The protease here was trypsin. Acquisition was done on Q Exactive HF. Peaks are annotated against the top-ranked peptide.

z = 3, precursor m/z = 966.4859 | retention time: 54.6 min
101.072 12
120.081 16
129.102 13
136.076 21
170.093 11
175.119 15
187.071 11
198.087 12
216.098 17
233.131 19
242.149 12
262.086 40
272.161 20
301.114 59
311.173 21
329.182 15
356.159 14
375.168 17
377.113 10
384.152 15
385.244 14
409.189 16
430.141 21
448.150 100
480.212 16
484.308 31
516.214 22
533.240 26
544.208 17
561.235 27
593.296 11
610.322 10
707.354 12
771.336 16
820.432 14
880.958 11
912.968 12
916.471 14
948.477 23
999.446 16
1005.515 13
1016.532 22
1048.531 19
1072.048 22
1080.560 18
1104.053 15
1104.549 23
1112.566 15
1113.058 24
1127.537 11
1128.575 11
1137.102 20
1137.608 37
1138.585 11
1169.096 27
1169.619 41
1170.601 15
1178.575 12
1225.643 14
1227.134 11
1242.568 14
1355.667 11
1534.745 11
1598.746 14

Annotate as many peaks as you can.
175.119 (y1 +R), 409.189 (y3 +SM(ox)), 771.336 (y6 +NTF), 999.446 (y8 +DI), 1127.537 (y9 +K), 1242.568 (y10 +D), 1355.667 (y11 +L), 1598.746 (y13 +DQ), 912.968 (y15²⁺ +LL), 948.477 (y16²⁺ +A), 1048.531 (y18²⁺ +SI), 1112.566 (y19²⁺ +Q), 1169.096 (y20²⁺ +I), 1225.643 (y21²⁺ +I), 187.071 (b2 +AD), 301.114 (b3 +N), 448.150 (b4 +M(ox)), 561.235 (b5 +I), 820.432 (y7-CH4SO), 1178.575 (y10-CH4SO), 1534.745 (y13-CH4SO), 880.958 (y15-CH4SO²⁺), 1016.532 (y18-CH4SO²⁺), 1080.560 (y19-CH4SO²⁺), 1104.053 (y19-NH3²⁺), 1137.102 (y20-CH4SO²⁺), 384.152 (b4-CH4SO), 430.141 (b4-H2O), 544.208 (b5-NH3), 610.322 (b6-CH4SO), 533.240 (a5), 272.161 (internal-SIA), 311.173 (internal-IQS-H2O), 329.182 (internal-IQS), 375.168 (internal-NM(ox)I), 377.113 (internal-DNM(ox)), 385.244 (internal-SIAL), 101.072 (immonium Q), 120.081 (immonium F), 1104.549 (y19-NH3²⁺ 13C), 1113.058 (y19²⁺ 13C), 1137.608 (y20-CH4SO²⁺ 13C)

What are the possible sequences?
ADNM(ox)IIQSIALLDQLDKDINTFSM(ox)R
P(correct): 0.99
Lower-ranked matches: none found

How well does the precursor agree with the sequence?
With a calculated m/z of 966.4843, the error comes to +1.7 ppm.

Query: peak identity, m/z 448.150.
At m/z 448.150: b4, corresponding to the first 4 residues (ADNM), charge 1+.

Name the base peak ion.
The signal at m/z 448.150 is annotated b4: the first 4 residues (ADNM), charge 1+.